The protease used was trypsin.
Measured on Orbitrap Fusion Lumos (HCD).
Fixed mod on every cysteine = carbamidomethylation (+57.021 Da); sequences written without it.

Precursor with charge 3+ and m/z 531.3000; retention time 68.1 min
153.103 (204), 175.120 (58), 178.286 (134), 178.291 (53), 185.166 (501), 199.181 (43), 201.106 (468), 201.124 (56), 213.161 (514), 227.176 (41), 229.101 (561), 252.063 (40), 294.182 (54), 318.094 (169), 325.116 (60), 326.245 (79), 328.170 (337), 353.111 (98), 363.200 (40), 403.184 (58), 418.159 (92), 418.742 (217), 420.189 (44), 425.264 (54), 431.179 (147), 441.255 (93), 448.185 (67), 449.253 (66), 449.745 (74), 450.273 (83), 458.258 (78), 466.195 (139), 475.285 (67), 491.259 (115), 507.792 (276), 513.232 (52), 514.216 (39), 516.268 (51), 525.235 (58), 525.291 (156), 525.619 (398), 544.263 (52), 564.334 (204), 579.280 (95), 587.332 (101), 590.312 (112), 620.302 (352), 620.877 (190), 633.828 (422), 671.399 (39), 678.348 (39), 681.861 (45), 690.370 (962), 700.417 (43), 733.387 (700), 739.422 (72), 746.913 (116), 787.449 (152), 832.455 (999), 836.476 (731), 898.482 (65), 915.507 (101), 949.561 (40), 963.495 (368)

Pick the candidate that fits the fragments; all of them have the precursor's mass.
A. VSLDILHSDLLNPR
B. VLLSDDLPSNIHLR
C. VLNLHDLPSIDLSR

B
Compare the matched b and y ions: 2 for A, 13 for B and 4 for C.

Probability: 99%
Peak assignments: 175.120: y1, 425.264: y3, 739.422: y6, 836.476: y7, 418.742: y7²⁺, 949.561: y8, 475.285: y8²⁺, 590.312: y10²⁺, 633.828: y11²⁺, 690.370: y12²⁺, 746.913: y13²⁺, 213.161: b2, 326.245: b3, 681.861: y12-NH3²⁺, 185.166: a2, 525.619: parent-NH3³⁺, 318.094: internal SDD, 431.179: internal LSDD